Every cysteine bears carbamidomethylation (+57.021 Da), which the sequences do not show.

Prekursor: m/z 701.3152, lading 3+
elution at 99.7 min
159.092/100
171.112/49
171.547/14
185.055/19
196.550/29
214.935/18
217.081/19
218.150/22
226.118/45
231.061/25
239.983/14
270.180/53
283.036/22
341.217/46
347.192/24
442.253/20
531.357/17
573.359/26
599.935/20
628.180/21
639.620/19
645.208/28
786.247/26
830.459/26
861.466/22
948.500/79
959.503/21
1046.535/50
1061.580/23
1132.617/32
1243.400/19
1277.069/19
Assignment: DDANNDPQWSEEQLLEAK
Confidence in the match: 90%
Next best: none
PTMs: none | Chemical formula: C88H132N24O36 | Theoretical neutral mass: 2100.9236 Da | Backbone bonds with an ion: 8 of 17 | Protein: PurE domain-containing protein (PAICS, A0A671TYT7) | Protein positions: 746-763 | Organism: Sparus aurata | Precursor neutral mass: 2100.924 Da | Order not shown by the fragments: A3-D6, P7-W9, E12-Q13, A17-K18
Peak labels: imm W = 159.09; y2 = 218.15; b2 = 231.06; y3 = 347.19; y5 = 573.36; b6-NH3 = 628.18; b6 = 645.21; y7 = 830.46; y8 = 959.50; y9 = 1046.54

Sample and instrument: Source species: Sparus aurata. Cleavage enzyme: trypsin. Run on Q Exactive.